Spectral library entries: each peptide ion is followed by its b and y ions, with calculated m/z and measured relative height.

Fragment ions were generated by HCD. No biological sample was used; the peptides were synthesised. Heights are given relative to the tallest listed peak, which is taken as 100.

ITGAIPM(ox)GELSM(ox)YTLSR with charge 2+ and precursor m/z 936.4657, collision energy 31
m=175.119 i=4 = y1
m=215.139 i=11 = b2
m=262.151 i=4 = y2
m=272.160 i=15 = b3
m=343.198 i=100 = b4
m=375.235 i=4 = y3
m=456.282 i=9 = b5
m=476.283 i=4 = y4
m=639.346 i=5 = y5
m=660.302 i=2 = y11++
m=708.828 i=61 = y12++
m=765.371 i=3 = y13++
m=786.381 i=3 = y6
m=873.413 i=11 = y7
m=986.498 i=9 = y8
m=1115.540 i=2 = y9
m=1172.562 i=13 = y10
m=1319.597 i=3 = y11
m=1416.650 i=38 = y12

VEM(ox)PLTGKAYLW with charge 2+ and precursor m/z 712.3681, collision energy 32
m=205.097 i=63 = y1
m=229.118 i=100 = b2
m=318.181 i=28 = y2
m=376.154 i=72 = b3
m=472.250 i=1 = b9++
m=473.206 i=2 = b4
m=481.245 i=2 = y3
m=524.795 i=11 = y9++
m=586.291 i=7 = b5
m=598.313 i=17 = y10++
m=680.377 i=23 = y5
m=687.338 i=6 = b6
m=737.398 i=24 = y6
m=744.360 i=3 = b7
m=838.446 i=33 = y7
m=872.455 i=2 = b8
m=943.492 i=10 = b9
m=951.530 i=9 = y8
m=1048.583 i=80 = y9
m=1106.555 i=10 = b10
m=1195.618 i=4 = y10
m=1219.639 i=2 = b11

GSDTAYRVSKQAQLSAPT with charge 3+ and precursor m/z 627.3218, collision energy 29
m=145.061 i=3 = b2
m=217.118 i=100 = y2
m=260.088 i=2 = b3
m=288.155 i=5 = y3
m=361.135 i=3 = b4
m=432.173 i=2 = b5
m=597.299 i=2 = b11++
m=632.818 i=2 = b12++
m=696.847 i=3 = b13++
m=751.337 i=3 = b7
m=753.389 i=3 = b14++
m=760.415 i=1 = y14++
m=796.905 i=3 = b15++
m=832.424 i=10 = b16++
m=850.405 i=4 = b8
m=937.437 i=4 = b9
m=1065.532 i=1 = b10

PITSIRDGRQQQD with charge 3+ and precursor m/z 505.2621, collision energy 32
m=134.045 i=3 = y1
m=211.144 i=6 = b2
m=558.281 i=1 = y9++
m=601.797 i=6 = y10++
m=652.321 i=100 = y11++
m=708.863 i=50 = y12++
m=731.343 i=3 = y6